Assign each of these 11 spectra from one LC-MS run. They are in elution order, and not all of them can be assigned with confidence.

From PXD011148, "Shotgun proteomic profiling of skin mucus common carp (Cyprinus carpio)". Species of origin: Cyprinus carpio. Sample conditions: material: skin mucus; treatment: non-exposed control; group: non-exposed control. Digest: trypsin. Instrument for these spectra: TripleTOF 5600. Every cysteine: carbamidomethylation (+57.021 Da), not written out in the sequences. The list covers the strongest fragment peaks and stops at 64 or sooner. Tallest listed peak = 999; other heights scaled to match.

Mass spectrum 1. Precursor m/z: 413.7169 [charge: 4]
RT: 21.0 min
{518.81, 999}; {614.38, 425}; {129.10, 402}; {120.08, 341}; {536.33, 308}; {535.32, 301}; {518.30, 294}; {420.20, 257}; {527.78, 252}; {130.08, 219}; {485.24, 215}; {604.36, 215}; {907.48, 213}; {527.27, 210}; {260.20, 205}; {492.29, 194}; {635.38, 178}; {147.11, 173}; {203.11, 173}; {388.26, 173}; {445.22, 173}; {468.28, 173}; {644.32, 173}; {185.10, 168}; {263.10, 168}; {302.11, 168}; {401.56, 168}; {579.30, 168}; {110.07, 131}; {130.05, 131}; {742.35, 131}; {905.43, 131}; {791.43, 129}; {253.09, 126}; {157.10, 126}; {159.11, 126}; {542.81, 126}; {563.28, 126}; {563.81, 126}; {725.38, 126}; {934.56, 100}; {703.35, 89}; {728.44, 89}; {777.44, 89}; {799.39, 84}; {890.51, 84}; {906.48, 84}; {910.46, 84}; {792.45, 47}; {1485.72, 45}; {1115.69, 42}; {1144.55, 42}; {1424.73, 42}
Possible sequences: {"KHSFYAVM[+15.9949]HFAGLK": "about even"}
Marked peaks:
imm. F	120.08
y1-NH3	130.08
y1	147.11
y3++	159.11
y2	260.20
y4	388.26
y5-NH3	518.30
y5	535.32

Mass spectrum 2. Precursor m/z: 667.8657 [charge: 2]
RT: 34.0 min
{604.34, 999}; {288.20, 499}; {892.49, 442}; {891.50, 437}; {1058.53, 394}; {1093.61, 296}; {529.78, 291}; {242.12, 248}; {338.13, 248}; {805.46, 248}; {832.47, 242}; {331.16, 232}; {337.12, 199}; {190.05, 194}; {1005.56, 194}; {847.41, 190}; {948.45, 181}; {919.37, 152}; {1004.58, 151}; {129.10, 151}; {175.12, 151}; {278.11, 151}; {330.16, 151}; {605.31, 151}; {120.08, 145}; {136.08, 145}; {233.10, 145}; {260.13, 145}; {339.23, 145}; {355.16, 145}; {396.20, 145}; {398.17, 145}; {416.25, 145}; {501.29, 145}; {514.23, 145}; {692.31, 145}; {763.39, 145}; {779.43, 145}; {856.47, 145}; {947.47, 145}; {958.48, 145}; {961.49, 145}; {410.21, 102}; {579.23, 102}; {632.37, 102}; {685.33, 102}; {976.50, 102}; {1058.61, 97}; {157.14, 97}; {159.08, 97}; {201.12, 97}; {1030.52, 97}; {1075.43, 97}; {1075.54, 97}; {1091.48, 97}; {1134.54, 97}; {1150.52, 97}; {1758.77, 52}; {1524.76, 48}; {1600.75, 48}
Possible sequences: {"TSAALSTVGTAISR": "more likely than not"}
Marked peaks:
y1	175.12
b3-H2O	242.12
b3	260.13
b4	331.16
y6	604.34
y9	891.50
y10	1004.58

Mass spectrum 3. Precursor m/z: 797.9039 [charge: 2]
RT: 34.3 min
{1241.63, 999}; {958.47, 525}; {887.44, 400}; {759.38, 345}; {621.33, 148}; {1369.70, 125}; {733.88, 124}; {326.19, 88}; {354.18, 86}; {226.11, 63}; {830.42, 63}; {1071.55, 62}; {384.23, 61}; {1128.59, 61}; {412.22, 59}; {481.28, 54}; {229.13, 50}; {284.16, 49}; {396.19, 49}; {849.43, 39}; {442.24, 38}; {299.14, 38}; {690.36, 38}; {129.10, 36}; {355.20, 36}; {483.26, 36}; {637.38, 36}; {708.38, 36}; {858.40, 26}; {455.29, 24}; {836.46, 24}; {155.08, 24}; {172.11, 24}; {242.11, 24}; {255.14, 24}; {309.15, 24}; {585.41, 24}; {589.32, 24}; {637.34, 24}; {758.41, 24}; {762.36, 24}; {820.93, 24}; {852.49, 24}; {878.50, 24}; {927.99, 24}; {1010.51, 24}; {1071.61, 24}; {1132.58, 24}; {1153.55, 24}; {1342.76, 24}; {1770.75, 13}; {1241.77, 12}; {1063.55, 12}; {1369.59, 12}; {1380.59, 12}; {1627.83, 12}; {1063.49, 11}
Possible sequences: no confident match

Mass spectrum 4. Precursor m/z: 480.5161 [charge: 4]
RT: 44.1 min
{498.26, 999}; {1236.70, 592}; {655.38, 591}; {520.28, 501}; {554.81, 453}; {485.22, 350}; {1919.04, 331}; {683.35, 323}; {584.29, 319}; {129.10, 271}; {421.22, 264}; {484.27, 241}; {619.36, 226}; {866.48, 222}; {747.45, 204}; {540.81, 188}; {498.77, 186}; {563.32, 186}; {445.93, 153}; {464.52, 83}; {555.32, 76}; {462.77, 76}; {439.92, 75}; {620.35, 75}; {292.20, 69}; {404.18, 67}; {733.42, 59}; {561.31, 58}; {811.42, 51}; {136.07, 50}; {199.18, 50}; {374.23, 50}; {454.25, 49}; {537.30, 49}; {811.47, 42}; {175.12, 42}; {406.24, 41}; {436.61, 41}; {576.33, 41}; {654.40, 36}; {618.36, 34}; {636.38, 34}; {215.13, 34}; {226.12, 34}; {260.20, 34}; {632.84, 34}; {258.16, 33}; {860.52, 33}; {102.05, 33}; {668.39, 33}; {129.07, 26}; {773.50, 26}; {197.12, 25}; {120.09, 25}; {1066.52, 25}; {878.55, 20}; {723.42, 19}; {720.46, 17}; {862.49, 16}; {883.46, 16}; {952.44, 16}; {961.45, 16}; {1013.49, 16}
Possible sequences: {"TSPPNSLLIGGAGVSGAHRK": "about even"}
Marked peaks:
y1-H2O	129.10
y8++	406.24
y14+++	445.93
y11++	498.77
y12++	555.32
y14++	668.39
y8	811.47

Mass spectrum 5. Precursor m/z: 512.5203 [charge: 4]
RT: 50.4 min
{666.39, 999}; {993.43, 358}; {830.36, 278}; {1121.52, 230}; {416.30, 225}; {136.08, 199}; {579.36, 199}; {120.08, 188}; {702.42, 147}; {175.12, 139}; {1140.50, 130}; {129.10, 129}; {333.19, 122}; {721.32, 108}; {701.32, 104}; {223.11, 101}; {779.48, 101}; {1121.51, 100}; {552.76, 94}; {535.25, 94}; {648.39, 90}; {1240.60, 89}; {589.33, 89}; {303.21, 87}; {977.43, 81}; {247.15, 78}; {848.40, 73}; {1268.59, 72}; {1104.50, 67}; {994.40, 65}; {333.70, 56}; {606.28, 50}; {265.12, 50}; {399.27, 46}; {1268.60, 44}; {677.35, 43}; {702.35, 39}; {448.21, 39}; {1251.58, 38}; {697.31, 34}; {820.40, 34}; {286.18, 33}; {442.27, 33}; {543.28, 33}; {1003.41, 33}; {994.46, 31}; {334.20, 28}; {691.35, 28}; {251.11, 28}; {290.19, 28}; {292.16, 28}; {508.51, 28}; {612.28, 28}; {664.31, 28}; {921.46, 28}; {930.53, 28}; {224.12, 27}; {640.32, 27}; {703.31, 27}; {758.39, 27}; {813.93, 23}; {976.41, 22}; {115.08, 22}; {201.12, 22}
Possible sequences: no confident match
Several fragments fit a peptide of similar m/z: KDVVFLLDASDGTR, 3+, precursor 512.61. Ions: y1 175.12, y3 333.19, y5 535.25, b6 702.42, y7 721.32, b8 930.53

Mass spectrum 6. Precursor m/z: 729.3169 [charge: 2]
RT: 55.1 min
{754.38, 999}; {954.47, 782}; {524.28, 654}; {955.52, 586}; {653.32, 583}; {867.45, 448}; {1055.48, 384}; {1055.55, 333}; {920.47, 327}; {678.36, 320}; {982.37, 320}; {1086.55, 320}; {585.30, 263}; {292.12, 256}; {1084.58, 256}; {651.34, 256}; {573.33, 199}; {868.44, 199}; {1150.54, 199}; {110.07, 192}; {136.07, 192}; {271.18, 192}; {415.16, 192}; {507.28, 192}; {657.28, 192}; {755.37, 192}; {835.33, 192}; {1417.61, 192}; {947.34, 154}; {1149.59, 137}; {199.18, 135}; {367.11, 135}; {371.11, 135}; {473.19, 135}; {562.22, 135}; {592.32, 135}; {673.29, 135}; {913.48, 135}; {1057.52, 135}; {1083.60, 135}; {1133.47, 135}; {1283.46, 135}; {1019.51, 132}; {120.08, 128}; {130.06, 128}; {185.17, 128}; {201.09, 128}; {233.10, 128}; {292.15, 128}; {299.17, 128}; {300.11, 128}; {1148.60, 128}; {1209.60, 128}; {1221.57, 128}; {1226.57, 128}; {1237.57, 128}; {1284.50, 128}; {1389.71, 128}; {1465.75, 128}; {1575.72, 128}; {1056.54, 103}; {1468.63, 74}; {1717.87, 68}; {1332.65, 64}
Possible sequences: no reliable match

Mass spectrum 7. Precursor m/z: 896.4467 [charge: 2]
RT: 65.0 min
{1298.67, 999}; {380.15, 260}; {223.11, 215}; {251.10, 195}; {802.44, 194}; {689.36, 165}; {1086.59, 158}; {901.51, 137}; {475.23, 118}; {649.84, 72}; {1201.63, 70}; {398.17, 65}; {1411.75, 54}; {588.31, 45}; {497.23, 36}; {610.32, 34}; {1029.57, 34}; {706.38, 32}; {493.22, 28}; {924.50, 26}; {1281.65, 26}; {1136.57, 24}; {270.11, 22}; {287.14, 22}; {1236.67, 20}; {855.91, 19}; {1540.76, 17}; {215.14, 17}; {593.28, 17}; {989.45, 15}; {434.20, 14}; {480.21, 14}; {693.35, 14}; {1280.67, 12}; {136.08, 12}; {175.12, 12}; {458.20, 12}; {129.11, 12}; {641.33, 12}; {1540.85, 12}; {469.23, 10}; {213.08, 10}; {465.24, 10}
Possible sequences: no confident match

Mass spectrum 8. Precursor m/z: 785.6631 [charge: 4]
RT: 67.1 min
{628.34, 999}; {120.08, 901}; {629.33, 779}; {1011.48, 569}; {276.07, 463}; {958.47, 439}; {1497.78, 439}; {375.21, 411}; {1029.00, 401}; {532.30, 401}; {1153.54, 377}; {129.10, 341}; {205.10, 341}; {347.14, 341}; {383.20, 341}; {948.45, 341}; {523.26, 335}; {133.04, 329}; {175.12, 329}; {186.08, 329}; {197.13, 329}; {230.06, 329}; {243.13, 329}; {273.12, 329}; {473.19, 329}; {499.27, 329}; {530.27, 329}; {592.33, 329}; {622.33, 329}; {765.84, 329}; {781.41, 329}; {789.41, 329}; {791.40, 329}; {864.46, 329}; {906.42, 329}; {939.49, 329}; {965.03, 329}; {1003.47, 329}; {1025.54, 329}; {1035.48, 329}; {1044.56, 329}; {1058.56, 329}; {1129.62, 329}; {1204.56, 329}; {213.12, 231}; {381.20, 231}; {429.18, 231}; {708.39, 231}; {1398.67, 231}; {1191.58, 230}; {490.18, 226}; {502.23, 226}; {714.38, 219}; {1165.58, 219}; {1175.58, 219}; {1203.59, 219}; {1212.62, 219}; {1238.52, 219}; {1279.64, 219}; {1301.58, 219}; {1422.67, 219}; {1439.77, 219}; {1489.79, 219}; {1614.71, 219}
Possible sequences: none found

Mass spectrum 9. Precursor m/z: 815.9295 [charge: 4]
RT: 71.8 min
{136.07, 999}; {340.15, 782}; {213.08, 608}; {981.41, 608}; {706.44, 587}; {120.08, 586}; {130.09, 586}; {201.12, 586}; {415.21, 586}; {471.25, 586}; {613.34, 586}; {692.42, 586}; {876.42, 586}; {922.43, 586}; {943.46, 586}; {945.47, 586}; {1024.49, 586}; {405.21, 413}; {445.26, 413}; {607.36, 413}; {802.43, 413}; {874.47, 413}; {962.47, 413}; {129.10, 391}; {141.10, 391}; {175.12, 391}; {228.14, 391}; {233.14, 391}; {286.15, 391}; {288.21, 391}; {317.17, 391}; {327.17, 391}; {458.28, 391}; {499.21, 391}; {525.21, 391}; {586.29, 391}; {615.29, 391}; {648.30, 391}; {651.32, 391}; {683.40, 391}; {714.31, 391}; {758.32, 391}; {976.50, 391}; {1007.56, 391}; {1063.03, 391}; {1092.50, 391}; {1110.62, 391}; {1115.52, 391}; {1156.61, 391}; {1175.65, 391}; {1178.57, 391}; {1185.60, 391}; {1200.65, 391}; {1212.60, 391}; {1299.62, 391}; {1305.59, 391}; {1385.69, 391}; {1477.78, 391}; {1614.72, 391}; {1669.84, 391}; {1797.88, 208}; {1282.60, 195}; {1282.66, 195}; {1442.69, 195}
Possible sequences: no confident match

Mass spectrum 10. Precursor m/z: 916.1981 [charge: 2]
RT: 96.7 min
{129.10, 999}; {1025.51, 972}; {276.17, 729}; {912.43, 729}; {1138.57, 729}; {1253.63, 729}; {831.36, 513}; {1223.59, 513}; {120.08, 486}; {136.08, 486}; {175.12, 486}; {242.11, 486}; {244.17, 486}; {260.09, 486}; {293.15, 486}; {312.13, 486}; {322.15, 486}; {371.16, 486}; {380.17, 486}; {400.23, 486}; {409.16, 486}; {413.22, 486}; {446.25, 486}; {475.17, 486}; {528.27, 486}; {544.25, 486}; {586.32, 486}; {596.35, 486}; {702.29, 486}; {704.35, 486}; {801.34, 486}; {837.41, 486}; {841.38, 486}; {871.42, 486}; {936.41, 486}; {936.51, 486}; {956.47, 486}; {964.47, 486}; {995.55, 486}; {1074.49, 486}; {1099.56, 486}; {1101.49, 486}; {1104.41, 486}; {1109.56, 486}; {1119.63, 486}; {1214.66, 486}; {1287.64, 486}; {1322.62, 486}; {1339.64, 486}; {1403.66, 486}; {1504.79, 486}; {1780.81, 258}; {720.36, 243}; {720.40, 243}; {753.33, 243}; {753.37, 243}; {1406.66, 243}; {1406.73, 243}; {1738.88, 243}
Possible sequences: no reliable match

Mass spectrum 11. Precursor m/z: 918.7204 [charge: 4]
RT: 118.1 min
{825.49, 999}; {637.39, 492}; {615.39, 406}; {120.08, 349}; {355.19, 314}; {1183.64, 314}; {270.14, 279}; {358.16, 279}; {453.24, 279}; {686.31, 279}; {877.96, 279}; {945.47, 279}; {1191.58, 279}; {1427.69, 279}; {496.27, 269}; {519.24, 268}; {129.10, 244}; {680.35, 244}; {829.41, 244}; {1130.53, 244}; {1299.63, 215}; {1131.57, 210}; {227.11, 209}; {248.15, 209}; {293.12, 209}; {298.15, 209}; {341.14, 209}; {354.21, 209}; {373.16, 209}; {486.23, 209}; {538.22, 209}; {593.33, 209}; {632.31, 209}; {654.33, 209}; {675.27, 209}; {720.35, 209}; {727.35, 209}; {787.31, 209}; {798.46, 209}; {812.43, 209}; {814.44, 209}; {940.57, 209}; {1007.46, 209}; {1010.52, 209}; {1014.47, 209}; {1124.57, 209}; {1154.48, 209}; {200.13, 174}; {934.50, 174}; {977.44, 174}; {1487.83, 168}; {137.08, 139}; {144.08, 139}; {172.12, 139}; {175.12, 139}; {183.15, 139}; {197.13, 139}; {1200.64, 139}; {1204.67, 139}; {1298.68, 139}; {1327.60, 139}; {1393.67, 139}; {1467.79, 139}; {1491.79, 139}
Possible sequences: no confident match